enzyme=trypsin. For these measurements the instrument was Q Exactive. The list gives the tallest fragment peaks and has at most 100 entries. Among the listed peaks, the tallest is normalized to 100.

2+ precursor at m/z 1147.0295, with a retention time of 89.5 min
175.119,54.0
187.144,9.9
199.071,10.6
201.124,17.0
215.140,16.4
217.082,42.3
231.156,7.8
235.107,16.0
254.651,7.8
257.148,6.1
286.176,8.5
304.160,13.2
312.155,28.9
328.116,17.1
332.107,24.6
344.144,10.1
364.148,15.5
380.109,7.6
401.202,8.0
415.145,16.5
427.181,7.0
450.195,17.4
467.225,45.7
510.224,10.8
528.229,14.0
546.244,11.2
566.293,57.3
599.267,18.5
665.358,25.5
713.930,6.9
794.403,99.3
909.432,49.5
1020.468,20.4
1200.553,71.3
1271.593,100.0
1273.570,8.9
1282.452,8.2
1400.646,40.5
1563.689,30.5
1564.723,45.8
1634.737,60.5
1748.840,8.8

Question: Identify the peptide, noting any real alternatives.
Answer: LSEDTLAYEAYQDEVVYER [99%]

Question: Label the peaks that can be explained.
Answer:
y1 175.119
TL-CO internal 187.144
SE-H2O internal 199.071
b2 201.124
TL internal 215.140
SE internal 217.082
AY internal 235.107
TLA internal 286.176
y2 304.160
b3-H2O 312.155
SED internal 332.107
DEV internal 344.144
AYE internal 364.148
DTLA internal 401.202
b4-H2O 427.181
y3-NH3 450.195
y3 467.225
b5-H2O 528.229
b5 546.244
y4 566.293
y5 665.358
y6 794.403
y7 909.432
y8-NH3 1020.468
y9 1200.553
y10 1271.593
y11 1400.646
y12 1563.689
y13 1634.737

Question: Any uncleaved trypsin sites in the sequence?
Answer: No, none.

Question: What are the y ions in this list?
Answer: y1, y2, y3, y4, y5, y6, y7, y9, y10, y11, y12 and y13.